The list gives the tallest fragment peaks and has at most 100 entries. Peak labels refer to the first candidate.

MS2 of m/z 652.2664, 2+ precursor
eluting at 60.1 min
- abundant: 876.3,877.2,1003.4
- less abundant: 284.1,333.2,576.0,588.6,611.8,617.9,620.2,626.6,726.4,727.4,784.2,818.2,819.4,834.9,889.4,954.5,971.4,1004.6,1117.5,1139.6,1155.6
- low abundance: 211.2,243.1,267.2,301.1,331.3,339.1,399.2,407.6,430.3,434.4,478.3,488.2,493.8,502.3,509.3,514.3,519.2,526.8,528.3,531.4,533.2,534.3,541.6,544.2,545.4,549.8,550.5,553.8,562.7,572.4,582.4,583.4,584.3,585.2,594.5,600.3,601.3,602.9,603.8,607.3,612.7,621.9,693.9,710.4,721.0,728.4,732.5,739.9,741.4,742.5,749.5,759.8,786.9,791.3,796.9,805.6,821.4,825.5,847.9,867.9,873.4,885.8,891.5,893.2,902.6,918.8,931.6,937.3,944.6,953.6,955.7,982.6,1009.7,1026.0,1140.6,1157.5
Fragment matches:
mz,ion
284.1,b2-NH3
301.1,b2
333.2,y2
430.3,y3-H2O
502.3,y7++
726.4,y5
889.4,y6
971.4,b7
1003.4,y7
1004.6,y7 isotope
1117.5,y8
1157.5,b8
Interpretation: WNNYM[+15.9949]MDWK
Certainty: 0.60
Also possible: WNNYMM[+15.9949]DWK [0.40]
The doubt is over which residue is modified.
Species: Homo sapiens

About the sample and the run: Organism(s): Homo sapiens. Conditions of this sample: material: blood plasma, immunodepleted of 14 abundant proteins. Proteolysis: trypsin. Instrument and fragmentation method: LTQ Orbitrap Elite, CID. The fragment scans are low resolution (about ±0.5 m/z).